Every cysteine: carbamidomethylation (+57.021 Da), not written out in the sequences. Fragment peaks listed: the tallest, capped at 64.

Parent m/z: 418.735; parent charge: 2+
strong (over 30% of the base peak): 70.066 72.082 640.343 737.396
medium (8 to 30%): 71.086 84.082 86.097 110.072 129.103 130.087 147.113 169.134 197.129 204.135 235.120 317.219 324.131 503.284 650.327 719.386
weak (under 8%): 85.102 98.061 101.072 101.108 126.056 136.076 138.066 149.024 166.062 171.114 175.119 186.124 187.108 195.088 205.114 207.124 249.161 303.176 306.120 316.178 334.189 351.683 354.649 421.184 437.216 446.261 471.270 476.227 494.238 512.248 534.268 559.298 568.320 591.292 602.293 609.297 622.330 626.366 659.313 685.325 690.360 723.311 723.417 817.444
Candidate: VPHGEIGK, 99%
Mods: none; Calculated monoisotopic mass: 835.4552 Da; Matched intensity: 83%; Backbone bonds with an ion: 7 of 7; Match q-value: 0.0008; Protein match: DNA-directed RNA polymerase subunit beta (rpoB, A0ABY3Z409); Location: 825-832; Taxon: Streptomyces rimosus; Precursor neutral mass: 835.455 Da
Assignments:
imm P 70.066
imm V 72.082
imm K-17 84.082
imm L/I 86.097
imm K 101.108
imm H 110.072
y1-18 129.103
y1-17 130.087
y1 147.113
a2 169.134
internal IG 171.114
y2-18 186.124
y2-17 187.108
internal HG 195.088
b2 197.129
y2 204.135
internal PH-28 207.124
internal PH 235.120
internal HGE-18 306.120
b3-18 316.178
y3 317.219
internal HGE 324.131
b3 334.189
internal PHGE 421.184
internal HGEI 437.216
y4 446.261
y5 503.284
internal PHGEI 534.268
internal PHGEIG 591.292
y6-18 622.330
y6 640.343
b7 690.360
y7-18 719.386
y7 737.396

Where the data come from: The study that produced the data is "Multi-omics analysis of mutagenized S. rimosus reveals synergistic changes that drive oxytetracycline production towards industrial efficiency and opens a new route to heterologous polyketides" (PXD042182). Organism: Streptomyces rimosus subsp. rimosus. The sample: material: cells. Proteins were digested with trypsin. Spectra were acquired on Q Exactive HF. Multiply charged fragments may be listed at their singly charged m/z, since the data were charge-deconvoluted.